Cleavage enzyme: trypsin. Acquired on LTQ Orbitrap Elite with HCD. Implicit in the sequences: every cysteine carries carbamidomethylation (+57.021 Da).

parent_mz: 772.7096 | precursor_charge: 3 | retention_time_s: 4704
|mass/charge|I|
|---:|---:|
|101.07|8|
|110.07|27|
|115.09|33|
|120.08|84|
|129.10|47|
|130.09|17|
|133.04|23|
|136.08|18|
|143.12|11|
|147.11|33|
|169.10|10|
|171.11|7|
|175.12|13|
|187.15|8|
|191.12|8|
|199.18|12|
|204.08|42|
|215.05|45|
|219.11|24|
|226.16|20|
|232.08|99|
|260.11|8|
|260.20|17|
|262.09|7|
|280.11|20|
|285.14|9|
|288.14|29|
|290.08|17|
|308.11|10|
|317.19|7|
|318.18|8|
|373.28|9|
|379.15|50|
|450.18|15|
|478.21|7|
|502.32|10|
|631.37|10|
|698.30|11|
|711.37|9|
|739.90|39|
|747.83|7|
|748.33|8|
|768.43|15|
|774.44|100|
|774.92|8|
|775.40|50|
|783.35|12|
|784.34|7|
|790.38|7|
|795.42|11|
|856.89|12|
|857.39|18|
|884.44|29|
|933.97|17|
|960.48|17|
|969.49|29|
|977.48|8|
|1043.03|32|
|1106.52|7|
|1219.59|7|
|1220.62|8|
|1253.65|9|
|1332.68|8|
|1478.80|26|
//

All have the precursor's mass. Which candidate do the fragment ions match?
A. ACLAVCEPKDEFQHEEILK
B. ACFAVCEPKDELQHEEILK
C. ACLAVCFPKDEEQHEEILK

Candidate B. Per candidate, the matched b and y ions number 9 for A, 17 for B and 9 for C.

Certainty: 0.99
Assigned peaks:
imm. Q: 101.07
imm. H: 110.07
imm. F: 120.08
y1-H2O: 129.10
y1-NH3: 130.09
imm. C(cam): 133.04
int(AV-CO): 143.12
y1: 147.11
int(AV): 171.11
y3++: 187.15
int(FA-CO): 191.12
a2: 204.08
int(FA): 219.11
int(PK): 226.16
b2: 232.08
int(VC): 260.11
y2: 260.20
int(CE-CO): 262.09
int(CF-CO): 280.11
int(CE): 290.08
int(CF): 308.11
int(FAV): 318.18
y3: 373.28
b3: 379.15
b4: 450.18
int(CFAV): 478.21
y4: 502.32
y5: 631.37
int(PKDELQ): 711.37
y12++: 739.90
y6: 768.43
y13-H2O++: 795.42
y14++: 884.44
y15++: 933.97
y16++: 969.49
y17++: 1043.03
y10: 1253.65
y12: 1478.80